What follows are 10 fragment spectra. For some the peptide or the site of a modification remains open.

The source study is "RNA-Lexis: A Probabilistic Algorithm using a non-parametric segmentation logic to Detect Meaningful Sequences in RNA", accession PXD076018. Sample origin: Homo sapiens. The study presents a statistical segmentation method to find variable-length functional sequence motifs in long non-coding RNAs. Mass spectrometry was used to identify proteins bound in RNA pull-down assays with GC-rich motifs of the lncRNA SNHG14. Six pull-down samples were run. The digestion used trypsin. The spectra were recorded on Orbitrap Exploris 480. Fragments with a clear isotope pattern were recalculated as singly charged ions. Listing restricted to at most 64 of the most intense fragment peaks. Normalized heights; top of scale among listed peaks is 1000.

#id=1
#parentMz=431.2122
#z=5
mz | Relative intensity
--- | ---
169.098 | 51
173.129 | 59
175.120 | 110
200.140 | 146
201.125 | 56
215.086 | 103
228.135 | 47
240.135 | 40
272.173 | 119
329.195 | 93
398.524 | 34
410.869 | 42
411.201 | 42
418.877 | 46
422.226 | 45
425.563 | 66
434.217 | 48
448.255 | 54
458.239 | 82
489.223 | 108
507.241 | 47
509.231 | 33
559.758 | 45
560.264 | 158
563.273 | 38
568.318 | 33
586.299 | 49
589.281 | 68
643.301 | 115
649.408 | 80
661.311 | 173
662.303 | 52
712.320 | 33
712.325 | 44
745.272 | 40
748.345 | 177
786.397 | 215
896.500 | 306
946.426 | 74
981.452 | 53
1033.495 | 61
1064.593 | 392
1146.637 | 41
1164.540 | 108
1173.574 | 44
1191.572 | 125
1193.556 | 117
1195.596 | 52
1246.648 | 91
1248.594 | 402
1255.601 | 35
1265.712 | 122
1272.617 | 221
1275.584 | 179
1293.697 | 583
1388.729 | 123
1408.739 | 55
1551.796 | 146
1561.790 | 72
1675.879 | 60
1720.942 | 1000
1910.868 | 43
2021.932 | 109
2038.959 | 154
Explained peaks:
y1	175.120
y2	272.173
y4	458.239
y10^2	559.758
y5	586.299
y9	981.452
y15	1910.868
y16-17	2021.932
y16	2038.959
Best candidate: IKEWYEK[Carbamidomethyl]HGNSHQGEPR
Confidence: very low, 15%
Not ruled out: [Carbamidomethyl]-IKEWYEKHGNSHQGEPR [very low, 10%]; IK[Carbamidomethyl]EWYEKHGNSHQGEPR [very low, 5%]
Localization is not certain.

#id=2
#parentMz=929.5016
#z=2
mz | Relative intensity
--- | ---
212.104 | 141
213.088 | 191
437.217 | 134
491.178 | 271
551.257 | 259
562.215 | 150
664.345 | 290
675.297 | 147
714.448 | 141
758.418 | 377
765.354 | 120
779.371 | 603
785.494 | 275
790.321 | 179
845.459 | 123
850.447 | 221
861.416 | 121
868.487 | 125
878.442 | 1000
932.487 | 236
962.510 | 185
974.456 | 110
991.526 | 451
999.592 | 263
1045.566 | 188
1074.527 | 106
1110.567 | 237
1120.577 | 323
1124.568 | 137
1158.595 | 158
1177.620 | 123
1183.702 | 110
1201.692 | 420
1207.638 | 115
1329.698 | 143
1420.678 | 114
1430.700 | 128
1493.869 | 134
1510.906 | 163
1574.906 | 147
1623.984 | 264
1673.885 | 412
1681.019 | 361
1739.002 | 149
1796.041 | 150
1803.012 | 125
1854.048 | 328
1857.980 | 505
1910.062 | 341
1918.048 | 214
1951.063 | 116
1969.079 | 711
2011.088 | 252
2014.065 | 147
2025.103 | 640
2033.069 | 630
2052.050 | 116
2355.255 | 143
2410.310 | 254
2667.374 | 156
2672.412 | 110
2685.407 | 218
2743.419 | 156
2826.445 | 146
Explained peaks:
b6	675.297
y6	714.448
y7	785.494
b9	974.456
y9	999.592
y11	1183.702
y15	1673.885
Best candidate: LAPDYDALDVANK[Carbamidomethyl]IGII
Confidence: very low, 35%

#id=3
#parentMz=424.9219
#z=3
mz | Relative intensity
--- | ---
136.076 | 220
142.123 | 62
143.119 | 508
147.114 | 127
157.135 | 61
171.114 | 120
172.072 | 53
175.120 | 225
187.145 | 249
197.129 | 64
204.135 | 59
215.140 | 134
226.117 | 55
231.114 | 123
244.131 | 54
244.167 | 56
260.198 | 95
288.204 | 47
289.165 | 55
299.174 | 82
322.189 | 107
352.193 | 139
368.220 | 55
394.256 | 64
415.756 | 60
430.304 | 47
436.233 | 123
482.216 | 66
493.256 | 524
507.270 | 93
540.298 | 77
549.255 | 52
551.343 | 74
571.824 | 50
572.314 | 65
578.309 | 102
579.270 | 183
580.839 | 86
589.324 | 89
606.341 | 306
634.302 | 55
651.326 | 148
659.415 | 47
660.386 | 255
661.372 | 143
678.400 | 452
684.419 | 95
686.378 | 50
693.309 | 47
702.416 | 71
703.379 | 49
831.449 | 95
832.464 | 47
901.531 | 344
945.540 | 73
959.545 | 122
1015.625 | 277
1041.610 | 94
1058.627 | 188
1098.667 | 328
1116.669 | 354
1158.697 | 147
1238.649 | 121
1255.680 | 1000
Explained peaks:
y1	147.114
a2	187.145
b2-18	197.129
y2	204.135
b2	215.140
y7^2	415.756
y10-17^2	571.824
y5-17	572.314
y6	702.416
y8	945.540
y9-17	1041.610
y9	1058.627
Best candidate: LTLDKLDVK[Carbamyl]GK
Confidence: medium, 70%

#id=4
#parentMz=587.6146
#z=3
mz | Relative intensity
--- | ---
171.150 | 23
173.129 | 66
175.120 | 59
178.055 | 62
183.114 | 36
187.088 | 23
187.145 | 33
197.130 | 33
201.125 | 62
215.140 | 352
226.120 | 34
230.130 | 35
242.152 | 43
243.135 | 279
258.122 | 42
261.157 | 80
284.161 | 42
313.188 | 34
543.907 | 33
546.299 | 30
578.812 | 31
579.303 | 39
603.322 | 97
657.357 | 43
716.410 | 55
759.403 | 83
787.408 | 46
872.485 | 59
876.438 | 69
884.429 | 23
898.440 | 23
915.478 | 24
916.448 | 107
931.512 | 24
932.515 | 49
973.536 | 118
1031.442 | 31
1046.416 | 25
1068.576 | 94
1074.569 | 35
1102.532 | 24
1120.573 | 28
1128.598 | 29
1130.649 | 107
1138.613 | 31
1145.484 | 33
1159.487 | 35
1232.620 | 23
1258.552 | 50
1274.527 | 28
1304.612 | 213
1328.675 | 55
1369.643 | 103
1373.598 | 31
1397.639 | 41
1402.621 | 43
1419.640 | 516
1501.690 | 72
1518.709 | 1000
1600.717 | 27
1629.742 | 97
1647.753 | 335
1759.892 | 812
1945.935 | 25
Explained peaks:
a2	215.140
b2	243.135
y2	261.157
y11	1304.612
y12-17	1402.621
y12	1419.640
y13-17	1501.690
y13	1518.709
y14-18	1629.742
y14	1647.753
Best candidate: LEVN[Deamidated]GRESEEENLNK
Confidence: low, 40%

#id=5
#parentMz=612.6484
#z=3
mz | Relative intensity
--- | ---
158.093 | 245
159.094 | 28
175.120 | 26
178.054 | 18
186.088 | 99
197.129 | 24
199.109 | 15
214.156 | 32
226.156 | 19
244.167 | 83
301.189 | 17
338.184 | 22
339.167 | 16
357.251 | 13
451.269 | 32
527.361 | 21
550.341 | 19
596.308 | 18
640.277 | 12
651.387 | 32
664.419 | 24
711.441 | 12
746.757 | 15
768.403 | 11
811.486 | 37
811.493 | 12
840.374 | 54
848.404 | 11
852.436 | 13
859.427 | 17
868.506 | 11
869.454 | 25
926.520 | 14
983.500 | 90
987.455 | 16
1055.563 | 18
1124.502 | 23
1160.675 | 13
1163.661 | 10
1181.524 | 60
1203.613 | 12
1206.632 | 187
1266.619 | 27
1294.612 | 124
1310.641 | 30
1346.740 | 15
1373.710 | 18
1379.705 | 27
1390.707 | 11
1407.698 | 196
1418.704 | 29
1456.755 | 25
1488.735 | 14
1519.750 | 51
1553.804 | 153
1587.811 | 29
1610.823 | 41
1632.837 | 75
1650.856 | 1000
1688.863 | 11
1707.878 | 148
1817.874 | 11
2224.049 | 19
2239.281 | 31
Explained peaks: no assignments
Best candidate: no reliable match

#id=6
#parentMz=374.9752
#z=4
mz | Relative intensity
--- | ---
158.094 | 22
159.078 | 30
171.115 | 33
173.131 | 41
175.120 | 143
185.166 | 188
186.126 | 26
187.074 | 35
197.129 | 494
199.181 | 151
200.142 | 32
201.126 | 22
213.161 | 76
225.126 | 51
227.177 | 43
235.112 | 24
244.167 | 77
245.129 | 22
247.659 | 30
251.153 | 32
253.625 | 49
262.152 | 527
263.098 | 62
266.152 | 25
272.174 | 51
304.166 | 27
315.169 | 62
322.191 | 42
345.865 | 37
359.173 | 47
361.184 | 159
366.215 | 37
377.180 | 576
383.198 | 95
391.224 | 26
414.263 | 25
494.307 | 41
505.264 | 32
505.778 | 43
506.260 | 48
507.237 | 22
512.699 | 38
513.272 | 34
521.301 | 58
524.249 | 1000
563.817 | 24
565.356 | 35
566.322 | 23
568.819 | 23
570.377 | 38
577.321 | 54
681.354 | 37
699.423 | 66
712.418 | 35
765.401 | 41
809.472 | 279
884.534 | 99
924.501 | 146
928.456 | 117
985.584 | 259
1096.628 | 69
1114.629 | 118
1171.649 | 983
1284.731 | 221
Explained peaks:
y1-17	158.094
y1	175.120
a2	185.166
b2	213.161
y2	272.174
internal GKE	315.169
y10^3	391.224
y6^2	414.263
b5-18	494.307
y4	570.377
y10-18^2	577.321
y5	699.423
y7	884.534
y8	985.584
y9-18	1096.628
y9	1114.629
y10	1171.649
y11	1284.731
Best candidate: VLLGETGKEK[Carbamidomethyl]LPR
Confidence: medium, 70%

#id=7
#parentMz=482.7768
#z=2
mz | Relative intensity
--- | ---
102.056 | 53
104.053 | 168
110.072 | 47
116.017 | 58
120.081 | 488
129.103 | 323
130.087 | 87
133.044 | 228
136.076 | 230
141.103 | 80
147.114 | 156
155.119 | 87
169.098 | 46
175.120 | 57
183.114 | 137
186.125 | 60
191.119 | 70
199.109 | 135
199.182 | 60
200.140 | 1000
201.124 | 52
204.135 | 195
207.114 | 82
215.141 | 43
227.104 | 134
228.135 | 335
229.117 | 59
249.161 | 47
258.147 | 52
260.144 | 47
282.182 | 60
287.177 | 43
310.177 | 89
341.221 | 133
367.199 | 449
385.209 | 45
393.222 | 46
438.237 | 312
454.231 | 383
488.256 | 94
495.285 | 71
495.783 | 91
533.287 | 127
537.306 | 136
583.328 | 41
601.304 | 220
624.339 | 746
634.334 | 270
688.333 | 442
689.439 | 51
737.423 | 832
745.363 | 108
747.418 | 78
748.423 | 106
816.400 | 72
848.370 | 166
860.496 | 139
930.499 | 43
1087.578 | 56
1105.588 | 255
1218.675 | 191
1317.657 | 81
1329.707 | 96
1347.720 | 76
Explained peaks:
imm(E)	102.056
y1-18	129.103
y1-17	130.087
imm(Y)	136.076
y1	147.114
a2	200.140
b2	228.135
y2	310.177
b3	341.221
y4	624.339
y5	737.423
Best candidate: NLLEK[Carbamidomethyl]YK
Confidence: low, 55%

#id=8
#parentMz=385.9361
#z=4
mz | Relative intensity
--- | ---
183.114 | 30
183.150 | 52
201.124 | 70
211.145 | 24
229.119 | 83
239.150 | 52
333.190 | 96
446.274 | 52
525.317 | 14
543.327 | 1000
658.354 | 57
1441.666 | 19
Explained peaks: no assignments
Best candidate: unknown

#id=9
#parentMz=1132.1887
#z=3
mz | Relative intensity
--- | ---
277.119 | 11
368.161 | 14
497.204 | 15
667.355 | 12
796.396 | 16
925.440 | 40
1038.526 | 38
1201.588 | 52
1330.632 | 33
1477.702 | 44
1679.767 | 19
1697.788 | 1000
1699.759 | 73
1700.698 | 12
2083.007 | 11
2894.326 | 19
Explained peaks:
p^2	1697.788
Best candidate: AVVTEPAKGEEAFQ[Deamidated]MSEVDEESGLKDSEPER
Confidence: very low, 15%
Not ruled out: AVVTEPAKGEEAFQMSEVDEESGLKDSEPER via the M+1 peak [very low, 10%]
The extra dalton could be deamidation or an isotope peak.

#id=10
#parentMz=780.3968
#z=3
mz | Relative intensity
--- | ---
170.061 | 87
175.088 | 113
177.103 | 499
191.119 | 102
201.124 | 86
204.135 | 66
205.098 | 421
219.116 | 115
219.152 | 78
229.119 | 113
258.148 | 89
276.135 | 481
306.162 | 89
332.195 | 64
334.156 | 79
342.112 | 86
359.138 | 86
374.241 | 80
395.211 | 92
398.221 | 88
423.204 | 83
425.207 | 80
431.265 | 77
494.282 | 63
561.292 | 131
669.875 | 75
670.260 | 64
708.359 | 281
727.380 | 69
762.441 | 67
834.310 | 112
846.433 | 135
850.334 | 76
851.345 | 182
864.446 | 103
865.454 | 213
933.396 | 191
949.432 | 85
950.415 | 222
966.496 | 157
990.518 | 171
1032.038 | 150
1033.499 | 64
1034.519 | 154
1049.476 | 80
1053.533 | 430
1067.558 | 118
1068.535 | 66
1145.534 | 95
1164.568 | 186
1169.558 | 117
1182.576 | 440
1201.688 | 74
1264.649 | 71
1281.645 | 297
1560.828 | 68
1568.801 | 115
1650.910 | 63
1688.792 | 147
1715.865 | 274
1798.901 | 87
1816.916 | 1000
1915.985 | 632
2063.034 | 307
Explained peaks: no assignments
Best candidate: unassigned